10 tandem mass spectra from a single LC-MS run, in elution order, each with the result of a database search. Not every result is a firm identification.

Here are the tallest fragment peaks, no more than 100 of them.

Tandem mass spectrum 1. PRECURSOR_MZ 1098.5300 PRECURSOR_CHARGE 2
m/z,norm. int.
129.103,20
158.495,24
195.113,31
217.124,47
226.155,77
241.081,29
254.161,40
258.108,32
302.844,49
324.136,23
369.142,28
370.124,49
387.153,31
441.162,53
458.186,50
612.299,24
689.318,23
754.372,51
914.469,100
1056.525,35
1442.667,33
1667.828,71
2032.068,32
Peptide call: QEEAAPKQEEAAPKQEQER
Estimated confidence: fairly high, 90%
Close rivals: nothing close
Chemical formula: C90H146N28O36
Peak labels: 226.155: internal-PK | 241.081: b2-NH3 | 258.108: b2 | 369.142: b3-H2O | 370.124: b3-NH3 | 387.153: b3 | 441.162: b4-NH3 | 458.186: b4 | 612.299: internal-PKQEE | 689.318: y5 | 754.372: b7 | 914.469: y7 | 1056.525: y9 | 1442.667: y12 | 1667.828: y14

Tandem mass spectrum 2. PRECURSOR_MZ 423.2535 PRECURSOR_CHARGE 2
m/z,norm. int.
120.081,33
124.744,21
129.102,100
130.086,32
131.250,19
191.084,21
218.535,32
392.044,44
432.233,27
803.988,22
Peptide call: not identified

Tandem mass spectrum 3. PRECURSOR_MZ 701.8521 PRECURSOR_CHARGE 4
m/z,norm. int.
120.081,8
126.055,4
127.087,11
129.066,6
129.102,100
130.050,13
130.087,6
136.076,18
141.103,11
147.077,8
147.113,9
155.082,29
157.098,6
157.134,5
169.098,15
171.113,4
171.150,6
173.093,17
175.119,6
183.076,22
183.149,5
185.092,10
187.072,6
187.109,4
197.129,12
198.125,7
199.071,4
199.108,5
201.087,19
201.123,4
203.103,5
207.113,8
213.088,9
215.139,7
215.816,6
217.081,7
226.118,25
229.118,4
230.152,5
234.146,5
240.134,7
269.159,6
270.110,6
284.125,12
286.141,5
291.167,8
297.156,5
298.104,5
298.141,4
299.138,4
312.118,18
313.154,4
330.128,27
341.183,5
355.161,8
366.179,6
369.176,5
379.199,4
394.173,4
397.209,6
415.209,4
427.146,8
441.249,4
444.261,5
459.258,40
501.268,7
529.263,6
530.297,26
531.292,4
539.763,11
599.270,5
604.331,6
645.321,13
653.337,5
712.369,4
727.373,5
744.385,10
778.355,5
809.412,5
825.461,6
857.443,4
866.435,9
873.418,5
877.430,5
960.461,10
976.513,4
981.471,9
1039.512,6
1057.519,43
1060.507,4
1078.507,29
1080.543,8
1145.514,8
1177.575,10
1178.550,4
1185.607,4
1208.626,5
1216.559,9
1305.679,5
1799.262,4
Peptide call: EAEIPPERETVGPDVKPSEVDAPAGSK
Estimated confidence: high, 99%
Close rivals: nothing close
Chemical formula: C120H194N32O45
Peak labels: 129.102: y1-H2O | 130.087: y1-NH3 | 147.113: y1 | 173.093: a2 | 183.076: b2-H2O | 201.087: b2 | 226.118: internal-PAG | 234.146: y2 | 240.134: internal-APA | 270.110: internal-GPD | 284.125: internal-DAP | 286.141: internal-VDA | 291.167: y3 | 297.156: internal-APAG | 312.118: b3-H2O | 313.154: internal-PAGS | 330.128: b3 | 355.161: internal-DAPA | 369.176: internal-VGPD | 441.249: y5-H2O | 459.258: y5 | 529.263: y11^2 | 530.297: y6 | 599.270: internal-PSEVDA | 645.321: y7 | 727.373: y8-NH3 | 744.385: y8 | 960.461: y10 | 1039.512: y11-H2O | 1057.519: y11 | 1080.543: b20^2 | 1185.607: y12

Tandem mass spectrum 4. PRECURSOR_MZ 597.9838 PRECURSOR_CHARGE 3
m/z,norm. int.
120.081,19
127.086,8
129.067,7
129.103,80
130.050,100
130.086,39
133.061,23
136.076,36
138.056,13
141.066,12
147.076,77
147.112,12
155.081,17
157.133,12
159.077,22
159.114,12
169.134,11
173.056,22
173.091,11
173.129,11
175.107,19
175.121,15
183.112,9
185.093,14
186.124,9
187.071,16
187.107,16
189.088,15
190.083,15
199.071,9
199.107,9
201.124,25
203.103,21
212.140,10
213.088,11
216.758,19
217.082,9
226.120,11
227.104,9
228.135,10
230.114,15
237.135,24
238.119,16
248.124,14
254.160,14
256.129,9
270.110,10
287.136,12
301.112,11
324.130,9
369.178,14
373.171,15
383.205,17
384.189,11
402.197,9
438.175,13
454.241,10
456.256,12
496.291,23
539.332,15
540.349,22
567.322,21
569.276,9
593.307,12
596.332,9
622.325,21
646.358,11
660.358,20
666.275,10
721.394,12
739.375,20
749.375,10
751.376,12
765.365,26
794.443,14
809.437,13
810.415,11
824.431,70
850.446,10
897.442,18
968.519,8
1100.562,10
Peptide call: unknown

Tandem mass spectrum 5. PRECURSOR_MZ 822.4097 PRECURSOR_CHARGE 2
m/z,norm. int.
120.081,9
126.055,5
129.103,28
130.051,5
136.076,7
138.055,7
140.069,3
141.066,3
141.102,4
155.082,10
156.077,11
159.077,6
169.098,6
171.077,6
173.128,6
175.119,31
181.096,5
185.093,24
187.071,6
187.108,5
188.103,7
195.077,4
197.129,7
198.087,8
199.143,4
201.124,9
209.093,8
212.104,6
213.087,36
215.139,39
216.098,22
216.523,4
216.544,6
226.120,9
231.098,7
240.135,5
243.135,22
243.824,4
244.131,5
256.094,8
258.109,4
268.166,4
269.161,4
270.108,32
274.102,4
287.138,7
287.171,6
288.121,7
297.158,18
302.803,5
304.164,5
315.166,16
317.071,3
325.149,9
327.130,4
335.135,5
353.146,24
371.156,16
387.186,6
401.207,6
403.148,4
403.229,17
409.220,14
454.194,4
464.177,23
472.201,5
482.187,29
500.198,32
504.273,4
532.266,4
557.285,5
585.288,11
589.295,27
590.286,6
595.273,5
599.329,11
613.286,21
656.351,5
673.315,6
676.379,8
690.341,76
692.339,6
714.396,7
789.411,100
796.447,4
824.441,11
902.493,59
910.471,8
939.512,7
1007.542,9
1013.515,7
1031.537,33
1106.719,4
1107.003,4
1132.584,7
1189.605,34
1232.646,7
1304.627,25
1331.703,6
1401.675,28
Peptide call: IEPDGTEIVTGEVER
Estimated confidence: high, 99%
Close rivals: nothing close
Chemical formula: C69H114N18O28
Peak labels: 141.066: internal-GT-H2O | 159.077: internal-GT | 173.128: internal-VT-CO | 175.119: y1 | 185.093: internal-PD-CO | 187.071: internal-GE | 201.124: internal-VT | 213.087: internal-PD | 215.139: a2 | 231.098: internal-TE | 243.135: b2 | 256.094: internal-DGT-H2O | 270.108: internal-PDG | 274.102: internal-DGT | 287.138: y2-NH3 | 288.121: internal-GTE | 304.164: y2 | 371.156: internal-PDGT | 387.186: internal-VTGE | 403.148: internal-DGTE | 403.229: y3 | 500.198: internal-PDGTE | 532.266: y4 | 585.288: a6 | 589.295: y5 | 595.273: b6-H2O | 613.286: b6 | 673.315: y6-NH3 | 690.341: y6 | 692.339: y13-H2O^2 | 789.411: y7 | 902.493: y8 | 1013.515: y9-H2O | 1031.537: y9 | 1132.584: y10 | 1189.605: y11 | 1304.627: y12 | 1401.675: y13

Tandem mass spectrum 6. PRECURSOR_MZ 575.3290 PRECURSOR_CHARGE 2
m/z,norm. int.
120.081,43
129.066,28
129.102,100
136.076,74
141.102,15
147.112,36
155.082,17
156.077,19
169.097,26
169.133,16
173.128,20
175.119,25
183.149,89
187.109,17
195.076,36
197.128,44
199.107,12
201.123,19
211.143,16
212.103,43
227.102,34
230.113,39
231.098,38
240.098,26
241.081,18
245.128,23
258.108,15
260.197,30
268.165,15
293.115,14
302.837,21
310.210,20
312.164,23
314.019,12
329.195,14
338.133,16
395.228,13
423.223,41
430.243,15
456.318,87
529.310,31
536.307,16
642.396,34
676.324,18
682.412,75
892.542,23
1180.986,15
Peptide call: QEPIPEPVIK
Estimated confidence: fairly high, 90%
Close rivals: nothing close
Chemical formula: C53H88N12O16
Peak labels: 129.102: y1-H2O | 147.112: y1 | 230.113: a2 | 240.098: b2-H2O | 241.081: b2-NH3 | 258.108: b2 | 260.197: y2 | 310.210: internal-PVI | 338.133: b3-NH3 | 423.223: internal-PEPV | 456.318: y4 | 536.307: internal-PEPVI | 676.324: b6-H2O | 682.412: y6 | 892.542: y8

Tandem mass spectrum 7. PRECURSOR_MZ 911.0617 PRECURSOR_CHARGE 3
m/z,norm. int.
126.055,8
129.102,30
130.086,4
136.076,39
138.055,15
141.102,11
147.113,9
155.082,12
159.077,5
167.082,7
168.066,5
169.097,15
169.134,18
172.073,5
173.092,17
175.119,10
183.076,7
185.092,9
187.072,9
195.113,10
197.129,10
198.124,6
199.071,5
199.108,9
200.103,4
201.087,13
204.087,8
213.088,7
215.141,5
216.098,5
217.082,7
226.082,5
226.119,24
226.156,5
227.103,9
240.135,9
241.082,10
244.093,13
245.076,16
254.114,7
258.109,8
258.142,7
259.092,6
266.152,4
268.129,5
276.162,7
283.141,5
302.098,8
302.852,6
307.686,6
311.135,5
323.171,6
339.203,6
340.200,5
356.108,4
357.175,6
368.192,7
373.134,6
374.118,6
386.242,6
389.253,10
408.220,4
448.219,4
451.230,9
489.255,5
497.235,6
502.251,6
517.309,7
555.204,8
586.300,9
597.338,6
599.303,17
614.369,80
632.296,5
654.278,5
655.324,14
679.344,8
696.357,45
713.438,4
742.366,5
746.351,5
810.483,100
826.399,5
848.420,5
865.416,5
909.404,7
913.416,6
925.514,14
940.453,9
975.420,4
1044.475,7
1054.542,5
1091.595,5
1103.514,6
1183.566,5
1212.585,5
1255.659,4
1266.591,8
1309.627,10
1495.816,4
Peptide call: EAAGEDVKMEDEDEEEDPVPQLTR
Estimated confidence: fairly high, 90%
Close rivals: nothing close
Chemical formula: C111H175N29O49S
Peak labels: 173.092: a2 | 175.119: y1 | 183.076: b2-H2O | 200.103: internal-AAG | 201.087: b2 | 254.114: b3-H2O | 258.109: internal-AGE | 276.162: y2 | 302.098: internal-GED | 307.686: y5^2 | 311.135: b4-H2O | 339.203: internal-PQL | 356.108: internal-EDE-H2O | 373.134: internal-AGED | 374.118: internal-EDE | 389.253: y3 | 517.309: y4 | 555.204: b6-H2O | 597.338: y5-NH3 | 614.369: y5 | 654.278: b7-H2O | 713.438: y6 | 810.483: y7 | 913.416: b9-H2O | 925.514: y8 | 1054.542: y9

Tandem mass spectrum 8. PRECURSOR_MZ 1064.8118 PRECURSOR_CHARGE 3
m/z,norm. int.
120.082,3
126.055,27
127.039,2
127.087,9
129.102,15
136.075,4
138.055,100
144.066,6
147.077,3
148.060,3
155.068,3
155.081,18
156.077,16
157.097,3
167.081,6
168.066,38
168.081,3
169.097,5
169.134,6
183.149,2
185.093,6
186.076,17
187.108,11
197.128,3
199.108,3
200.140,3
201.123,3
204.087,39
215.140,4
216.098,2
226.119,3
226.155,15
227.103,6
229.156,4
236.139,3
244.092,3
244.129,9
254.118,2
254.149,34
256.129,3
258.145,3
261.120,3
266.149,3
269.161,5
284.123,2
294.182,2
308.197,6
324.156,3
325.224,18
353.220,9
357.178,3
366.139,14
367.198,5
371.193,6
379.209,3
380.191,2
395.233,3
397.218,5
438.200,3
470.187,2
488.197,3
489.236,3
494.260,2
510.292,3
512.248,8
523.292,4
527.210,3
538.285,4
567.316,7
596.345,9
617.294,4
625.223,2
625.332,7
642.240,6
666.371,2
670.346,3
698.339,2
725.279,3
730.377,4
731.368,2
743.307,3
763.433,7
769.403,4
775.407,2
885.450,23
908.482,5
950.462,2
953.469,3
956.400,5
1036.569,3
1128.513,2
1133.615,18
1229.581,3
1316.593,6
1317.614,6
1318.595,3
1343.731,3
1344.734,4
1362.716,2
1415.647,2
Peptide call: none found

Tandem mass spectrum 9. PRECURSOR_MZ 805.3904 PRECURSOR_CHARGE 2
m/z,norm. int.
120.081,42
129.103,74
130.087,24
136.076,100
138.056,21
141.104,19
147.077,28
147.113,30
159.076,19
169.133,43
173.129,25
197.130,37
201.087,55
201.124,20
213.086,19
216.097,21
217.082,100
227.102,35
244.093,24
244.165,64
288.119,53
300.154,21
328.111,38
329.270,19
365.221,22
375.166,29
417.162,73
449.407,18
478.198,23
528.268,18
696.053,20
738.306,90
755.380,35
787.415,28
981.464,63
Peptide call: TDAEVIPYNTFDPK
Estimated confidence: fairly high, 90%
Close rivals: nothing close
Chemical formula: C73H108N16O25
Peak labels: 120.081: imm(F) | 129.103: y1-H2O | 130.087: y1-NH3 | 136.076: imm(Y) | 147.113: y1 | 201.087: internal-AE | 213.086: internal-DP | 216.097: internal-NT | 217.082: b2 | 244.165: y2 | 288.119: b3 | 300.154: internal-AEV | 375.166: internal-PYN | 417.162: b4 | 738.306: internal-PYNTFD | 981.464: y8

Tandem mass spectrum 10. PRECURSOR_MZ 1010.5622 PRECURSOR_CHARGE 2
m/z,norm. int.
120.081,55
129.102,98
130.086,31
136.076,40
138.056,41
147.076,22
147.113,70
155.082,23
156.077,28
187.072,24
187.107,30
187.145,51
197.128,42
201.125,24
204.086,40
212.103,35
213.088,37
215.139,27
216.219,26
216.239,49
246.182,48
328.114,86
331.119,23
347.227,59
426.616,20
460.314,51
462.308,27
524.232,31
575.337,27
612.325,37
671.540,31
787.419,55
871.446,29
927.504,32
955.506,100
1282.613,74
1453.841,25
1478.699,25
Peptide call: no peptide assigned

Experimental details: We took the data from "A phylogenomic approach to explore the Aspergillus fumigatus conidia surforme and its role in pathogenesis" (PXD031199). Protein digestion was performed with trypsin. For these measurements the instrument was Q Exactive HF.